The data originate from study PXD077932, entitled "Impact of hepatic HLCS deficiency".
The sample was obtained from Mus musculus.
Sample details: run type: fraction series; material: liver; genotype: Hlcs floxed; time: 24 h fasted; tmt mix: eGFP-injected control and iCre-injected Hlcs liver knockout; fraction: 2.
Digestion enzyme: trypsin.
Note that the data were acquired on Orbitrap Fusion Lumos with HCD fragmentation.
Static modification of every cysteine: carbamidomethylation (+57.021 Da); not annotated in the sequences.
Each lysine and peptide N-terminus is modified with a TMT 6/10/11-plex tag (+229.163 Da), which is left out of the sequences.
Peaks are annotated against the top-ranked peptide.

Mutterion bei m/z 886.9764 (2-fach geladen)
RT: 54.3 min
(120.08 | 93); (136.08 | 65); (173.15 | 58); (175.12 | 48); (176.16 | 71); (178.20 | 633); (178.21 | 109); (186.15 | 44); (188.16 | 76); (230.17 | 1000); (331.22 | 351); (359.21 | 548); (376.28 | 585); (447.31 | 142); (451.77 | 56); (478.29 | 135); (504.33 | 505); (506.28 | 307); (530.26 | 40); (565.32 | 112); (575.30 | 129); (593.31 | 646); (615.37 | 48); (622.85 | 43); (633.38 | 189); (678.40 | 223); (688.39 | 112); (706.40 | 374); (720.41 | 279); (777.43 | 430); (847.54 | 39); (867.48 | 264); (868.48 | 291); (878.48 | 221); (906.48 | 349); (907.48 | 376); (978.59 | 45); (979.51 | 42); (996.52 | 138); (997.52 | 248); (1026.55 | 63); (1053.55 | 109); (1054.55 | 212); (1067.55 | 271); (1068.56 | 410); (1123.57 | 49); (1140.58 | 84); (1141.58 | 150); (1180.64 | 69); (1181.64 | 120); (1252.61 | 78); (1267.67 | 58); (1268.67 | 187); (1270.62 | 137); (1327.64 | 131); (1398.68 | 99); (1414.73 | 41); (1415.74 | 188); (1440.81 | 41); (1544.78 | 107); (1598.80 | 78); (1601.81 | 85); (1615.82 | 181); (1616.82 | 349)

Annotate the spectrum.
y1+ at 376.28; y2+ at 447.31; y3+ at 504.33; y4+ at 633.38; y5+ at 720.41; y6+ at 867.48; y7+ at 996.52; y8+ at 1067.55; y9+ at 1180.64; y10+ at 1267.67; y11+ at 1414.73; b1+ at 359.21; b2+ at 506.28; b3+ at 593.31; b4+ at 706.40; b5+ at 777.43; b6+ at 906.48; b7+ at 1053.55; b8+ at 1140.58; y4-H2O+ at 615.37; b3-H2O+ at 575.30; b4-H2O+ at 688.39; a1+ at 331.22; a2+ at 478.29; a3+ at 565.32; a4+ at 678.40; a6+ at 878.48; F immonium at 120.08; cleaved tag at 230.17; y6+ iso1 at 868.48; b6+ iso1 at 907.48

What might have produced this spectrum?
EFSIAEFSEGAK (99%)